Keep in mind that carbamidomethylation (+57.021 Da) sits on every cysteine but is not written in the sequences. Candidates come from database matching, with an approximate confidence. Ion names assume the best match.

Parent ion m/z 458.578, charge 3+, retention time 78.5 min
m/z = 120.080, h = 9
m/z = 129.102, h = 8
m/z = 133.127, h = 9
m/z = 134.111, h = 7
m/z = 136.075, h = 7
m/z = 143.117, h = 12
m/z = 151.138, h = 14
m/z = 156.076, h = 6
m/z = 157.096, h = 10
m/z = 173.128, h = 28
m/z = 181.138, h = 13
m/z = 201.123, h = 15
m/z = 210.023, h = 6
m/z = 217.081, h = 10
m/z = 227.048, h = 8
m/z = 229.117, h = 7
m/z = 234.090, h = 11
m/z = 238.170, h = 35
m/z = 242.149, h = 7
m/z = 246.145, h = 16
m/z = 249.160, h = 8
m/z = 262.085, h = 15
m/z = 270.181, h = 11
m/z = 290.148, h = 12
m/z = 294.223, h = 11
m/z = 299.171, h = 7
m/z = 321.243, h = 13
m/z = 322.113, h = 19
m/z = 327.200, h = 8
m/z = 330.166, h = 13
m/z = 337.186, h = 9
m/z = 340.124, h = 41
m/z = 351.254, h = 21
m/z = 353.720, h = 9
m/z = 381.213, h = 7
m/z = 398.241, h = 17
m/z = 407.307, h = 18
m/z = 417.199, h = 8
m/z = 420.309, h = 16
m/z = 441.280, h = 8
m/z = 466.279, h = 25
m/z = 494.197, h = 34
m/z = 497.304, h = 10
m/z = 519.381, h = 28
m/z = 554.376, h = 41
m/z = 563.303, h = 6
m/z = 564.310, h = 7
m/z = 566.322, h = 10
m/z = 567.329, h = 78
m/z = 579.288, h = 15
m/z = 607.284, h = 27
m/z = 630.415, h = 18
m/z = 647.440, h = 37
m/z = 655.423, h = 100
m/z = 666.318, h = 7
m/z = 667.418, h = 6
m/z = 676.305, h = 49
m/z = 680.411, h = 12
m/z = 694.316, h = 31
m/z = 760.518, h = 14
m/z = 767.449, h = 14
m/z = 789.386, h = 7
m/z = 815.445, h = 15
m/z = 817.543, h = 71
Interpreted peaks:
m/z 133.127: y1-18
m/z 134.111: y1-17
m/z 151.138: y1
m/z 238.170: y2
m/z 322.113: b3-18
m/z 330.166: int ITD
m/z 340.124: b3
m/z 351.254: y3
m/z 417.199: int SITD
m/z 466.279: y4
m/z 494.197: b5
m/z 567.329: y5
m/z 579.288: a6
m/z 607.284: b6
m/z 666.318: a7
m/z 676.305: b7-18
m/z 680.411: y6
m/z 694.316: b7
m/z 767.449: y7
m/z 789.386: b8-18
Likeliest peptide: SDHPGISITDLSK(+4.03) - 99%
Modified residues: a SILAC label on K13 | Elemental formula: C58H92[2H]4N16O22 | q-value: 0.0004 | From protein: FACT complex subunit SSRP1 (SSRP1, Q08945) | Protein positions: 567-579

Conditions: The biological material was derived from Homo sapiens. Sample conditions: strain: HEK293T; material: cells; extract: FLAG pull-down of PP7-tagged RNA. The digesting enzyme was trypsin. Fragmentation: HCD; instrument: Orbitrap Fusion.